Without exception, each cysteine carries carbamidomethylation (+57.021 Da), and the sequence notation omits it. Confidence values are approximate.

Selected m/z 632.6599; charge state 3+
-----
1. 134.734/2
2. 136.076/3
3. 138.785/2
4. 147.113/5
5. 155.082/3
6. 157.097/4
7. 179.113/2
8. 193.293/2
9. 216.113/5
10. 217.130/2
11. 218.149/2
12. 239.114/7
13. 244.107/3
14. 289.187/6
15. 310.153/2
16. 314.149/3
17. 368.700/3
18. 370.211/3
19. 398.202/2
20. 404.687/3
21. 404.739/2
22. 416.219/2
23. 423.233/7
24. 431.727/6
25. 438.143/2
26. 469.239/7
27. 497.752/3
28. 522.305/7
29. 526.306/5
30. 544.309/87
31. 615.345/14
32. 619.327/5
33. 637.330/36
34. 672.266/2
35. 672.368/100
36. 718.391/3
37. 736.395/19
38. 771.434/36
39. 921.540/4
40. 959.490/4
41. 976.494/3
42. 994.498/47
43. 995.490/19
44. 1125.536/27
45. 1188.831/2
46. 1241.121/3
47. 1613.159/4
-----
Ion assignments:
| m/z | ion |
|---|---|
| 147.113 | y1+ |
| 218.149 | y2+ |
| 289.187 | y3+ |
| 544.309 | y6+ |
| 615.345 | y7+ |
| 672.368 | y8+ |
| 771.434 | y9+ |
| 959.490 | y11+ |
| 239.114 | b2+ |
| 310.153 | b3+ |
| 423.233 | b4+ |
| 522.305 | b5+ |
| 637.330 | b6+ |
| 736.395 | b7+ |
| 368.700 | b7++ |
| 469.239 | b10++ |
| 994.498 | b11+ |
| 497.752 | b11++ |
| 1125.536 | b12+ |
| 526.306 | y6-H2O+ |
| 619.327 | b6-H2O+ |
| 718.391 | b7-H2O+ |
| 431.727 | b9-H2O++ |
| 976.494 | b11-H2O+ |
| 155.082 | int(PG) |
| 157.097 | int(VG) |
| 398.202 | int(PGTAA) |
Possible peptides:
1. HTALVDVSGGGMVGAPGTAAK [99%]
Intensity explained: 86%
Bond coverage: 15 of 20
From protein: Aspartokinase (thrA, A0A060HPC4)
Residues: 321-341
Species: Nitrososphaera viennensis
Measured neutral mass: 1894.958 Da

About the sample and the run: Organism of origin: Nitrososphaera viennensis EN76. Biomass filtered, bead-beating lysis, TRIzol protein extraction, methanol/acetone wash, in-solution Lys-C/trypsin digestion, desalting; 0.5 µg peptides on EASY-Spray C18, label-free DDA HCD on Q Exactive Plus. Cleaved with trypsin. Recorded on Q Exactive Plus. Processing: isotope clusters collapsed and converted to charge 1; other peaks left as measured.